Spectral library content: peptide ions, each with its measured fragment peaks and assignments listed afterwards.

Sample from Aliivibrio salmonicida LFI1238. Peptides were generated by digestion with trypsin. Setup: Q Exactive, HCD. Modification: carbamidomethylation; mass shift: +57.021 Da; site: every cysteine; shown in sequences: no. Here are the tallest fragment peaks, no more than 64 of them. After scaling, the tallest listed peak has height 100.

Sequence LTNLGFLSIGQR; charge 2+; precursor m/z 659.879
101.071 25 imm. Q
102.055 5
104.053 17
110.072 10
120.081 37 imm. F
129.102 17
130.065 6
130.086 6
136.076 60
142.123 15
147.113 10
152.107 7
159.091 7
169.133 9
171.113 11
173.128 10 int(LS-CO)
175.119 30 y1
177.102 10 int(GF-CO)
183.113 10 int(LS-H2O)
183.149 5
186.087 12 int(GQ)
187.144 30 a2
197.128 27 b2-H2O
200.139 44 int(NL-CO)
201.123 8 int(LS)
205.097 5 int(GF)
207.113 9
211.144 5
213.087 7
215.139 23 b2
216.098 23 int(TN)
217.137 11
226.082 6
228.134 22 int(NL)
249.159 40
277.154 29
285.155 16 int(NLG)
299.171 24
303.178 5 y2
311.171 41 b3-H2O
313.150 5
318.181 5 int(LGF)
329.181 34 b3
331.140 5
343.172 5 y3-NH3
360.199 23 y3
369.177 5
398.240 6
414.271 8
444.292 5
473.283 14 y4
474.263 6
560.315 39 y5
587.352 5
673.398 38 y6
700.423 15
807.435 22
820.467 27 y7
877.488 100 y8
912.502 12
920.519 16
990.572 16 y9
1019.587 6
1104.616 15 y10
Certainty: 0.99

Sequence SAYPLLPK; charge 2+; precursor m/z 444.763
70.066 11 imm. P
72.081 5
73.047 2
84.081 4 imm. K-NH3
86.097 12 imm. L/I
87.056 5
88.040 2
92.175 2
101.108 1 imm. K
129.102 6 y1-H2O
130.086 1 y1-NH3
131.081 42 a2
136.076 100 imm. Y
143.118 1
147.044 2
147.113 5 y1
155.118 1
159.076 17 b2
175.118 1
183.113 1
183.149 6 int(PL-CO)
200.139 6
207.112 2
211.144 16 int(PL)
226.155 5 y2-H2O
228.134 1
233.128 2 int(YP-CO)
244.165 31 y2
261.123 2 int(YP)
277.117 2
284.197 11 y5++
324.228 7 int(PLL)
341.017 1
357.249 5 y3
359.028 3
365.728 2 y6++
374.207 3 int(YPL)
459.296 2
470.332 2 y4
487.292 2 int(YPLL)
567.386 12 y5
660.400 1
730.448 2 y6
Certainty: 0.99

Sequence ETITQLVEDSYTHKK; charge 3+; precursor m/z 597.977
129.102 71 y1-H2O
130.086 29 y1-NH3
136.076 57 imm. Y
140.071 34
147.113 43 y1
150.055 22
160.079 19
169.134 51
175.119 18
178.050 33
185.092 35
185.165 41
187.144 30
195.077 32
197.129 71
201.087 18
201.124 23
203.103 19 a2
209.103 16
212.103 16
213.087 40 b2-H2O
213.160 18
214.155 18
215.139 29
229.118 18
230.113 100
231.098 19 b2
242.150 18
247.071 22
251.150 23
266.161 18
275.208 22 y2
280.165 18
298.176 18
308.158 21
310.212 23
326.171 20 b3-H2O
343.197 43 int(ITQ)
400.198 25
409.207 26
412.267 21 y3
426.246 17
427.219 36 b4-H2O
471.234 23
513.315 24 y4
553.778 30 y9++
560.959 17
570.304 16
601.340 39
610.320 34 y10++
641.342 17
665.345 20 y11-H2O++
665.838 36 y11-NH3++
724.872 30 y12++
763.410 41 y6
772.406 19 y13-H2O++
779.379 26
878.436 32 y7
892.465 23
964.441 17
1005.549 17
1007.478 65 y8
1106.547 42 y9
1219.633 27 y10
Certainty: 0.99